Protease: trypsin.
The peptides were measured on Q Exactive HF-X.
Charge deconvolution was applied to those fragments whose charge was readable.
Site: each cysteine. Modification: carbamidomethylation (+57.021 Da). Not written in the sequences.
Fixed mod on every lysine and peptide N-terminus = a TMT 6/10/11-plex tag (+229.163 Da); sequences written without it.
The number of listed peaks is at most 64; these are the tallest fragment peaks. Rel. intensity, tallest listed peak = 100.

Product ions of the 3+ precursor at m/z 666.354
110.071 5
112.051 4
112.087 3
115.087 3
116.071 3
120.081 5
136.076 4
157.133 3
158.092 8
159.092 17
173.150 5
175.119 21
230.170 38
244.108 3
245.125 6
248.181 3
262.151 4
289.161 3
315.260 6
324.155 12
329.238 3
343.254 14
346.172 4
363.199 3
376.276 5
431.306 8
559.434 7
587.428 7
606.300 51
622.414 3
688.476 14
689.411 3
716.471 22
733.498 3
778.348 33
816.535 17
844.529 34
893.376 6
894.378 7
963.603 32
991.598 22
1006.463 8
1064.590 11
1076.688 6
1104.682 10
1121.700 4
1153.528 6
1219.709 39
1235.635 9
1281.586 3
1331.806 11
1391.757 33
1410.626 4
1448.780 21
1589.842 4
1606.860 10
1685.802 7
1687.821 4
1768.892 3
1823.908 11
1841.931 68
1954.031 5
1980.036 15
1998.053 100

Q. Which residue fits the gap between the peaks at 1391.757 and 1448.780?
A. The gap is 57.023, which matches glycine (G), residue mass 57.021.

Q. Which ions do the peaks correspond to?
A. immonium R-NH3 = 112.087, immonium F = 120.081, y1-NH3 = 158.092, immonium W = 159.092, y1 = 175.119, intact tag = 230.170, internal GW = 244.108, y2-NH3 = 245.125, y2 = 262.151, y3-NH3 = 346.172, y3 = 363.199, a1 = 559.434, b1 = 587.428, y5 = 606.300, a2 = 688.476, b2 = 716.471, y7 = 778.348, a3 = 816.535, b3 = 844.529, y8 = 893.376, a4 = 963.603, b4 = 991.598, y9 = 1006.463, a5 = 1076.688, b5 = 1104.682, y10 = 1153.528, b6 = 1219.709, y11 = 1281.586, b8 = 1391.757, y12 = 1410.626, b9 = 1448.780

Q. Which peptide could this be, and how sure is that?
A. KEQFLDGDGWTSR
ID confidence: very strong, 99%
Could also be: none

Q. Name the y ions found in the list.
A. y1, y2, y3, y5, y7, y8, y9, y10, y11 and y12.

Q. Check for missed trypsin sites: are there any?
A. 1 missed, following K1.